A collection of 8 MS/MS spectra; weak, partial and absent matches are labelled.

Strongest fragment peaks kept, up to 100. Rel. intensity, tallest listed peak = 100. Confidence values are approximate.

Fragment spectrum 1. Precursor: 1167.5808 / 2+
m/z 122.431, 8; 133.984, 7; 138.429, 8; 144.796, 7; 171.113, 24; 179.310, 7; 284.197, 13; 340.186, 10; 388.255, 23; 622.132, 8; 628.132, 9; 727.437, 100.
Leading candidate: AVIEC[+71.0371]EDADNLYSIPLELQK
Match probability: 60%
Assignments:
171.113  b2
284.197  b3
340.186  PLE internal
388.255  y3
727.437  y6

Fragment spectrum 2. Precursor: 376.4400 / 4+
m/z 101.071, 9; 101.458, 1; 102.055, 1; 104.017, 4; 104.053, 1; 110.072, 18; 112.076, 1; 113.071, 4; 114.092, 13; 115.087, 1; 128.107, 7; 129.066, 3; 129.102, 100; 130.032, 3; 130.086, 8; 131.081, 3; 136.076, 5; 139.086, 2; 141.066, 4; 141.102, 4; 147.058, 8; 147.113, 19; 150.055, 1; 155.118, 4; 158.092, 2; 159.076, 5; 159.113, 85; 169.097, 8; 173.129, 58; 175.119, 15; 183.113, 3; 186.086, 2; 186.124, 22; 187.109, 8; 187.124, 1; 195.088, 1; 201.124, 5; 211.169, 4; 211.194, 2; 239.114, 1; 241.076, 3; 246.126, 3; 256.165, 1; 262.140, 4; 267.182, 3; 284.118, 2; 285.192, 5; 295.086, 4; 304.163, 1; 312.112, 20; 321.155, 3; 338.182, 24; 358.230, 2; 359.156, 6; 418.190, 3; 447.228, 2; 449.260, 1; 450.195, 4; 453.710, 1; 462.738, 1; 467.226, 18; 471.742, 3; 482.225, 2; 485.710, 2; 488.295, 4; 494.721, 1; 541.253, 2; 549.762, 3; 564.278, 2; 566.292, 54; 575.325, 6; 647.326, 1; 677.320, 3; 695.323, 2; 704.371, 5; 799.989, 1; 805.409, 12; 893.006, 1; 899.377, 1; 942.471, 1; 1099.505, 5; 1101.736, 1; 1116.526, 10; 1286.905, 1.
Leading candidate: SVTVC[+71.0371]HTESGQRK
Match probability: 90%
Assignments:
101.071  imm Q
102.055  imm E
110.072  imm H
129.102  y1-H2O
130.086  y1-NH3
147.113  y1
159.113  a2
169.097  b2-H2O
187.109  b2
462.738  y8-H2O 2+
471.742  y8 2+
488.295  y4
549.762  y9-H2O 2+
575.325  y5
704.371  y6
805.409  y7
942.471  y8
1099.505  y9-NH3
1116.526  y9

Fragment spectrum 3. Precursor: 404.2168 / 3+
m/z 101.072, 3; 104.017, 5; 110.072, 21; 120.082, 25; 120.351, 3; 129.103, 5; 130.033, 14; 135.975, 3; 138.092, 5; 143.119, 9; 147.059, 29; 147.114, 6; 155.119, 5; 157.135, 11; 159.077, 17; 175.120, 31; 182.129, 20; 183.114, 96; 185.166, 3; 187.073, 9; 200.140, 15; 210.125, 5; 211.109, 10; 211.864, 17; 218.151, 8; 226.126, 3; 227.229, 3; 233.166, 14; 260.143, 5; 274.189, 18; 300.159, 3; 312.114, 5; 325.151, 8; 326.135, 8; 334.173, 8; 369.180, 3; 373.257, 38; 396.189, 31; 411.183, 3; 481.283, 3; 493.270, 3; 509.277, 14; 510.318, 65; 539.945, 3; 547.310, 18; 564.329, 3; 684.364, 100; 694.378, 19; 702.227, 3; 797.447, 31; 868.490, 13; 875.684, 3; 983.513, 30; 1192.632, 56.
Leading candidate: QVDAIC[+71.0371]HVVR
Match probability: 90%
Assignments:
101.072  a1
110.072  imm H
159.077  DA-CO internal
175.120  y1
187.073  DA internal
200.140  a2
210.125  b2-H2O
211.109  b2-NH3
274.189  y2
300.159  DAI internal
312.114  C[+71.0371]H internal
325.151  b3-H2O
326.135  b3-NH3
334.173  y5-NH3 2+
373.257  y3
396.189  b4-H2O
411.183  b7-NH3 2+
509.277  b5-H2O
510.318  y4
684.364  y5
797.447  y6
868.490  y7
983.513  y8

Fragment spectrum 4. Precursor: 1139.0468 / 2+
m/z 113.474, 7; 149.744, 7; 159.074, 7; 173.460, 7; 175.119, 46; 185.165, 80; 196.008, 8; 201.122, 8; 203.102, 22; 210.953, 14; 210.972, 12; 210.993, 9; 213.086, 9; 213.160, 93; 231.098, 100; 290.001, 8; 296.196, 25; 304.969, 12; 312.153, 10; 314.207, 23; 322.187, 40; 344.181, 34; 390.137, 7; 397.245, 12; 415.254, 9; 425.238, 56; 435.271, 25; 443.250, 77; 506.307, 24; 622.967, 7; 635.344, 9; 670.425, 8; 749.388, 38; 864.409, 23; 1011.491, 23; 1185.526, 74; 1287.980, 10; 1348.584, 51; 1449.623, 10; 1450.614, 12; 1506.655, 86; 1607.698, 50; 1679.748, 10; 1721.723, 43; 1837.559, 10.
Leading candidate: LVTEINTGTYC[+71.0371]FDNEALFR
Match probability: 90%
Assignments:
159.074  TG internal
175.119  y1
185.165  a2
201.122  VT internal
203.102  TE-CO internal
213.086  TE-H2O internal
213.160  b2
231.098  TE internal
296.196  b3-H2O
314.207  b3
322.187  y2
344.181  TEI internal
415.254  a4
425.238  b4-H2O
435.271  y3
443.250  b4
506.307  y4
635.344  y5
749.388  y6
864.409  y7
1011.491  y8
1185.526  y9
1348.584  y10
1449.623  y11
1450.614  y11 13C
1506.655  y12
1607.698  y13
1721.723  y14

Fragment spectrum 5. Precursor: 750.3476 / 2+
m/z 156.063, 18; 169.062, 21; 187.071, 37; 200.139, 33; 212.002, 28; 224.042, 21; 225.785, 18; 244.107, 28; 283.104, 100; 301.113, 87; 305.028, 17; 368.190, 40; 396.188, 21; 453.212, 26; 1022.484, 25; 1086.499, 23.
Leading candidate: EGNIGVM[Oxidation]DYMNIK
Match probability: 55%
Also possible: EGNIGVMDYM[Oxidation]NIK (confidence 35%)
The site of the modification is ambiguous.
Assignments (top candidate):
169.062  b2-H2O
187.071  b2
283.104  b3-H2O
301.113  b3
396.188  b4-H2O
453.212  b5-H2O
1086.499  y9

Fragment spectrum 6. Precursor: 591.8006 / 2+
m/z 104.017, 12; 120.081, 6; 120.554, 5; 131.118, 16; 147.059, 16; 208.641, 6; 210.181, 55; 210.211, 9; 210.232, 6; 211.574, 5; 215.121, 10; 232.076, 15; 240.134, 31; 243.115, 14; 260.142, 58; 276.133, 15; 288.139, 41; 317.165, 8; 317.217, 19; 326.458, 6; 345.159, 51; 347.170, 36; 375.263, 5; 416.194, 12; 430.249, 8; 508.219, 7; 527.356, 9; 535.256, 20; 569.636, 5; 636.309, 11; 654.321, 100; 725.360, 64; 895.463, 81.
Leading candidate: LC[+71.0371]GIAPGSHEK
Match probability: 90%
Assignments:
232.076  C[+71.0371]G internal
260.142  a2
288.139  b2
317.165  a3
345.159  b3
416.194  C[+71.0371]GIA internal
508.219  PGSHE internal
535.256  y10 2+
636.309  y6-H2O
654.321  y6
725.360  y7
895.463  y9

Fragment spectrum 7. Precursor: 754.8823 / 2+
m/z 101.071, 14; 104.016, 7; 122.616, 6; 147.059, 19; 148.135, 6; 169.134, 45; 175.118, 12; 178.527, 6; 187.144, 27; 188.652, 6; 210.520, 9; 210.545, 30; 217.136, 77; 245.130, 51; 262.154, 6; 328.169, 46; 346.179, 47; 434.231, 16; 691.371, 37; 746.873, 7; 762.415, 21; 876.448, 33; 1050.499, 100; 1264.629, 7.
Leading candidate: IMTIC[+71.0371]NAGSIATSR
Match probability: 90%
Assignments:
175.118  y1
217.136  a2
245.130  b2
262.154  y2
328.169  b3-H2O
346.179  b3
434.231  y4
691.371  y7
762.415  y8
876.448  y9
1050.499  y10
1264.629  y12

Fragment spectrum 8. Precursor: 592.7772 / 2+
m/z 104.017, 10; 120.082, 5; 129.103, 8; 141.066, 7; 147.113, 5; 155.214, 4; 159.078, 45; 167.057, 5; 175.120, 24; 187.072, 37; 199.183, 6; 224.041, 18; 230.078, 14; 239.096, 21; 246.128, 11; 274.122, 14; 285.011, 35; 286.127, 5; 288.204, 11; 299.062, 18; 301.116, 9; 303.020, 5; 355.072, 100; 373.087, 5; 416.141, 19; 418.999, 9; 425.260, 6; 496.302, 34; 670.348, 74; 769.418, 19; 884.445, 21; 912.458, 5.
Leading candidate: DANDVC[+71.0371]AHIR
Match probability: 90%
Assignments:
159.078  a2
175.120  y1
187.072  b2
230.078  ND internal
246.128  VC[+71.0371]-CO internal
274.122  VC[+71.0371] internal
288.204  y2
301.116  b3
416.141  b4
425.260  y3
496.302  y4
670.348  y5
769.418  y6
884.445  y7

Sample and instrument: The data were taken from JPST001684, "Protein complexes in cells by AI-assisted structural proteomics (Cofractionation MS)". The analysed material came from Bacillus subtilis subsp. subtilis str. 168. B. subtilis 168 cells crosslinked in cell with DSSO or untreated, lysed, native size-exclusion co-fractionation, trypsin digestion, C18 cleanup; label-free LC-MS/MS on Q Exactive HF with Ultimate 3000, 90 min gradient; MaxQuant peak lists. Digestion protease: trypsin.